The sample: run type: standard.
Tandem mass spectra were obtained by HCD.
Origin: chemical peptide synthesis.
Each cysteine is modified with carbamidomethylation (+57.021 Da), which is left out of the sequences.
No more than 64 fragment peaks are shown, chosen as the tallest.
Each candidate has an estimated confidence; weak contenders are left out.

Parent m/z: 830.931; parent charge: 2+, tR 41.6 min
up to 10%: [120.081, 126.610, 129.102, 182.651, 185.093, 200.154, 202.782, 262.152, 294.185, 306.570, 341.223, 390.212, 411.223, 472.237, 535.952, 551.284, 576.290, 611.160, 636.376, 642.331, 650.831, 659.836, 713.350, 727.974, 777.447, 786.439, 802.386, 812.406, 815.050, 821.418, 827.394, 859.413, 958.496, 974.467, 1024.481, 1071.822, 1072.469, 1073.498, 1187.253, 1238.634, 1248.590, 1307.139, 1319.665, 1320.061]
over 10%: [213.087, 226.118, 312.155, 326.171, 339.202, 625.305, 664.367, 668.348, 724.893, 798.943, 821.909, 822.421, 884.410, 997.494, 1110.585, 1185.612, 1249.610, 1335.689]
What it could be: {"PDLPQLIGNHWQSR": 0.99}
Modified residues: none
Formula: C74H113N23O21
Calculated mass: 1659.8481 Da
Intensity explained: 63%
Bonds covered: 11 of 13
Stretches of unproven order: P1-D2, S13-R14
Ion assignments:
y2+ 262.152
y3+ 390.212
y4+ 576.290
y5+ 713.350
y6+ 827.394
y7+ 884.410
y8+ 997.494
y9+ 1110.585
y10+ 1238.634
y11+ 1335.689
y11++ 668.348
y12++ 724.893
b2+ 213.087
b3+ 326.171
b5+ 551.284
b6+ 664.367
b7+ 777.447
y11-NH3++ 659.836
a2+ 185.093
a6+ 636.376
prec-NH3++ 822.421
internal-PQ 226.118
internal-LPQ 339.202